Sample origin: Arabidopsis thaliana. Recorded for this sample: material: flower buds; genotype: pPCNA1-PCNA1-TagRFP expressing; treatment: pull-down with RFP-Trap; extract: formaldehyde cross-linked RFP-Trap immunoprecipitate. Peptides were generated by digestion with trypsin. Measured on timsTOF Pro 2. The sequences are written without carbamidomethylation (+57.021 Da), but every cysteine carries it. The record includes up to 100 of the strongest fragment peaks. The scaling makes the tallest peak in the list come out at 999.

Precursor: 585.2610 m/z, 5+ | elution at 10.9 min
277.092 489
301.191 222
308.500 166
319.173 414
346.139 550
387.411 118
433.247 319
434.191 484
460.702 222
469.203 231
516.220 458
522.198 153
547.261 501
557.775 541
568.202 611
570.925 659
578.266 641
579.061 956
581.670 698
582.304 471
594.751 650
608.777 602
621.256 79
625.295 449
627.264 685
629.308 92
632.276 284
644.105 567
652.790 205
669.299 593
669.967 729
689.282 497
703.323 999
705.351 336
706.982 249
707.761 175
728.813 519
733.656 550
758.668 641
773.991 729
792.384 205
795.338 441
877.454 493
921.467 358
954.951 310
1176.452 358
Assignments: {"581.670": "p-H2O^5", "557.775": "y10++", "689.282": "b6", "319.173": "y3", "705.351": "y6", "632.276": "b5", "469.203": "b4", "792.384": "y7"}
First choice: HETTYGQTGEATGHGHSGHGQSTQ(+0.98)RGSR
Assignment confidence: 25%
Alternative assignments: HETTYGQTGEATGHGHSGHGQSTQRGSR picked at isotope +1 25%; HETTYGQ(+0.98)TGEATGHGHSGHGQSTQRGSR 15%; HETTYGQTGEATGHGHSGHGQ(+0.98)STQRGSR 10%